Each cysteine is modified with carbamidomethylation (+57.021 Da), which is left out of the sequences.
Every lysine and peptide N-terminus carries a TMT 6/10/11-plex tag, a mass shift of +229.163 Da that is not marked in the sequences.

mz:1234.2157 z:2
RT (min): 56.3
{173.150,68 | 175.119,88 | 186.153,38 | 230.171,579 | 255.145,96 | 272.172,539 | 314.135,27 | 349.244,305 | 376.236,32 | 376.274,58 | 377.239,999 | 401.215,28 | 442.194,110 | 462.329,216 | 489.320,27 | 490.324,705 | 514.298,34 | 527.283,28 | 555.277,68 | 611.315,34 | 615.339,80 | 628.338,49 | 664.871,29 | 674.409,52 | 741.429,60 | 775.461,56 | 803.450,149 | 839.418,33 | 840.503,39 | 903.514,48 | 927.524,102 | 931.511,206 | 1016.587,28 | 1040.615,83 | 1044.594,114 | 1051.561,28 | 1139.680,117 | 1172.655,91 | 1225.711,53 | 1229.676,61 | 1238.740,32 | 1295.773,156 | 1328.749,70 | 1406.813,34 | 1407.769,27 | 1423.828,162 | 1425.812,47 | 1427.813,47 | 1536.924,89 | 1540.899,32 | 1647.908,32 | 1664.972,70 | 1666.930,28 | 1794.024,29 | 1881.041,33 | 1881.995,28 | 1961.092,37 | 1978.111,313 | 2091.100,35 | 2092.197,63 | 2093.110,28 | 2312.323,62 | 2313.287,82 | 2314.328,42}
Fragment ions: 175.119 [y1 +R], 272.172 [y2 +P], 401.215 [y3 +E], 514.298 [y4 +L], 628.338 [y5 +N], 741.429 [y6 +I], 840.503 [y7 +V], 927.524 [y8 +S], 1040.615 [y9 +I], 1139.680 [y10 +V], 1238.740 [y11 +V], 1295.773 [y12 +G], 1423.828 [y13 +Q], 1536.924 [y14 +I], 1664.972 [y15 +Q], 1794.024 [y16 +E], 1881.041 [y17 +S], 1978.111 [y18 +P], 377.239 [b1 +F], 490.324 [b2 +L], 674.409 [b4 +PS], 803.450 [b5 +E], 931.511 [b6 +Q], 1044.594 [b7 +I], 1172.655 [b8 +Q], 1229.676 [b9 +G], 1328.749 [b10 +V], 1427.813 [b11 +V], 1540.899 [b12 +I], 255.145 [y2-NH3], 611.315 [y5-NH3], 1406.813 [y13-NH3], 349.244 [a1], 462.329 [a2], 775.461 [a5], 903.514 [a6], 314.135 [int(PSE)], 442.194 [int(PSEQ)], 555.277 [int(PSEQI)], 230.171 [cleaved tag]
Rank 1: FLPSEQIQGVVISVINLEPR
Conf.: 0.99
Other contenders: none
Mods: only the fixed ones | Monoisotopic mass: 2466.4049 Da | Error: +4.8 ppm | Explained intensity: 86% | Precursor neutral mass: 2466.417 Da | Stretches of unproven order: none

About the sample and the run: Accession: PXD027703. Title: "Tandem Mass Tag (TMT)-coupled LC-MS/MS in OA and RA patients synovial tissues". This one is from Homo sapiens. Conditions of this sample: run type: fraction series; material: synovial tissue; mixed groups: rheumatoid arthritis pools and osteoarthritis pools; extract: high pH reversed-phase peptide fraction. The peptides result from digestion with trypsin. Acquisition details: instrument Q Exactive, fragmentation HCD.